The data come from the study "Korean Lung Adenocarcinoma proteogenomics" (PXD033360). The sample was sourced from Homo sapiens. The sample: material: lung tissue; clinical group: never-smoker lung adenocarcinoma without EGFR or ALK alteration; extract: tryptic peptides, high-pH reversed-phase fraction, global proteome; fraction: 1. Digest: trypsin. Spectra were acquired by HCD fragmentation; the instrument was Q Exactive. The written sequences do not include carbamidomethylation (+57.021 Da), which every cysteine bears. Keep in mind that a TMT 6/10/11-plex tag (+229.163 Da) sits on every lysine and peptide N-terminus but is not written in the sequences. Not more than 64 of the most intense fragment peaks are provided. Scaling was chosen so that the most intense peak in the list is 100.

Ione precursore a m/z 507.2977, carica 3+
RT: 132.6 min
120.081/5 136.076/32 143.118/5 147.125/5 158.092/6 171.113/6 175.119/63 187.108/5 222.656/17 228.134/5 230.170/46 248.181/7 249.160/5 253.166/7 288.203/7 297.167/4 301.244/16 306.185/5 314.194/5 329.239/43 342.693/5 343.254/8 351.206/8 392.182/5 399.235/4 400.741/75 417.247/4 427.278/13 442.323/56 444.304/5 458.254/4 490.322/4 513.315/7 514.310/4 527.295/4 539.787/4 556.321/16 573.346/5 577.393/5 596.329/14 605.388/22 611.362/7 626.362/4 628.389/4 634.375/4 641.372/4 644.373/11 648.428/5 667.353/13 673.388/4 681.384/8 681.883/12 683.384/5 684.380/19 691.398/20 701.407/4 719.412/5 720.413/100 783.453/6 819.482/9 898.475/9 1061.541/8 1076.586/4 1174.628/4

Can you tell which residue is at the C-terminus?
R, that is, arginine.

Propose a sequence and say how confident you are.
#1 VLYDVQELRR (0.99)

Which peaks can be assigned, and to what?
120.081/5 [unknown] 136.076/32 [imm Y] 143.118/5 [unknown] 147.125/5 [unknown] 158.092/6 [y1-NH3] 171.113/6 [unknown] 175.119/63 [y1] 187.108/5 [unknown] 222.656/17 [y3²⁺] 228.134/5 [int VQ] 230.170/46 [cleaved tag] 248.181/7 [unknown] 249.160/5 [unknown] 253.166/7 [unknown] 288.203/7 [unknown] 297.167/4 [unknown] 301.244/16 [a1] 306.185/5 [unknown] 314.194/5 [y2-NH3] 329.239/43 [b1] 342.693/5 [y5-NH3²⁺] 343.254/8 [unknown] 351.206/8 [y5²⁺] 392.182/5 [int LYD] 399.235/4 [int ELR] 400.741/75 [y6²⁺] 417.247/4 [unknown] 427.278/13 [y3-NH3] 442.323/56 [b2] 444.304/5 [y3] 458.254/4 [y7²⁺] 490.322/4 [unknown] 513.315/7 [unknown] 514.310/4 [unknown] 527.295/4 [int QELR] 539.787/4 [y8²⁺] 556.321/16 [y4-NH3] 573.346/5 [y4] 577.393/5 [a3] 596.329/14 [y9²⁺] 605.388/22 [b3] 611.362/7 [unknown] 626.362/4 [unknown] 628.389/4 [unknown] 634.375/4 [unknown] 641.372/4 [unknown] 644.373/11 [unknown] 648.428/5 [unknown] 667.353/13 [unknown] 673.388/4 [b9²⁺] 681.384/8 [unknown] 681.883/12 [unknown] 683.384/5 [unknown] 684.380/19 [y5-NH3] 691.398/20 [unknown] 701.407/4 [y5] 719.412/5 [unknown] 720.413/100 [b4] 783.453/6 [y6-NH3] 819.482/9 [b5] 898.475/9 [y7-NH3] 1061.541/8 [y8-NH3] 1076.586/4 [b7] 1174.628/4 [y9-NH3]

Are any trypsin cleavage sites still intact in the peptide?
Number missed: 1, directly after R9.

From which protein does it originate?
Annexin A4 (ANXA4, P09525), residues 88 to 97.

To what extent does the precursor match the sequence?
m/z (calc) = 507.2980; error = -0.6 ppm.

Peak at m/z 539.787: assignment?
That's y8²⁺ at m/z 539.787, in other words the last 8 residues (YDVQELRR), charge 2+.